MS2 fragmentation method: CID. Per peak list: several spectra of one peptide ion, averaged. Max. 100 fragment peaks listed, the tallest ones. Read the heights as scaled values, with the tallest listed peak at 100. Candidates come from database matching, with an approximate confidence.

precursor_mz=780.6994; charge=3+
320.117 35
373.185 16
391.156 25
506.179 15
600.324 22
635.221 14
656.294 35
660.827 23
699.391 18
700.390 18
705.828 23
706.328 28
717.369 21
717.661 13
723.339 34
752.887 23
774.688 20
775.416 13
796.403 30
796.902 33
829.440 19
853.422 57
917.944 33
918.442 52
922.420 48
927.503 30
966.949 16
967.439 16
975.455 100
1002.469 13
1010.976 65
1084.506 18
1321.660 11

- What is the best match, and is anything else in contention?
  GDFADENSAITESDIEETLKR
Reliability: confident

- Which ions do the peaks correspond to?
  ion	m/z
b3	320.117
b4	391.156
b5	506.179
b6	635.221
y11++	660.827
y12++	717.369
y19+++	723.339
y13++	752.887
prec-H2O+++	774.688
y6	775.416
y14++	796.403
y14++ iso1	796.902
y15++	853.422
y16++	917.944
y16++ iso1	918.442
y17-NH3++	966.949
y17-NH3++ iso1	967.439
y17++	975.455
y18-NH3++	1002.469
y18++	1010.976
y19++	1084.506